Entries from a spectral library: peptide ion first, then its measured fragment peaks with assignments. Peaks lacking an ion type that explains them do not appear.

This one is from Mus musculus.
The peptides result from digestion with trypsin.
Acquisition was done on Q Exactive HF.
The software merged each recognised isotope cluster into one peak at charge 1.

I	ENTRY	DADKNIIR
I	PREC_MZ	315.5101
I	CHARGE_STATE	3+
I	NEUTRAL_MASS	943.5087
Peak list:
moz=812.464, ab=8, annotation=y7-NH3
moz=758.452, ab=23, annotation=y6
moz=741.425, ab=22, annotation=y6-NH3
moz=643.425, ab=22, annotation=y5
moz=626.399, ab=9, annotation=y5-NH3
moz=544.236, ab=13, annotation=b5
moz=527.210, ab=1, annotation=b5-NH3
moz=526.226, ab=5, annotation=b5-H2O
moz=515.331, ab=71, annotation=y4
moz=498.304, ab=10, annotation=y4-NH3
moz=429.209, ab=3, annotation=ADKN internal
moz=415.248, ab=5, annotation=y7²⁺
moz=412.183, ab=5, annotation=b4-H2O
moz=401.287, ab=40, annotation=y3
moz=288.203, ab=100, annotation=y2
moz=271.176, ab=16, annotation=y2-NH3
moz=244.129, ab=9, annotation=DK internal
moz=228.134, ab=3, annotation=NI internal
moz=200.140, ab=4, annotation=NI-CO internal
moz=187.071, ab=10, annotation=b2
moz=175.119, ab=78, annotation=y1
moz=159.077, ab=44, annotation=a2
moz=158.092, ab=11, annotation=y1-NH3
moz=157.109, ab=1, annotation=y1-H2O
//
Match confidence: 99%

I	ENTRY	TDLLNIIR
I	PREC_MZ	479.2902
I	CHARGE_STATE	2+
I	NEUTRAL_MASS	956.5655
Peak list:
moz=857.531, ab=7, annotation=y7 M+1
moz=856.527, ab=7, annotation=y7
moz=741.498, ab=90, annotation=y6
moz=628.413, ab=90, annotation=y5
moz=515.329, ab=100, annotation=y4
moz=401.287, ab=12, annotation=y3
moz=341.218, ab=5, annotation=LLN internal
moz=330.165, ab=21, annotation=b3
moz=288.203, ab=20, annotation=y2
moz=217.082, ab=57, annotation=b2
moz=189.087, ab=26, annotation=a2
moz=175.119, ab=49, annotation=y1
moz=158.092, ab=3, annotation=y1-NH3
//
Match confidence: 99%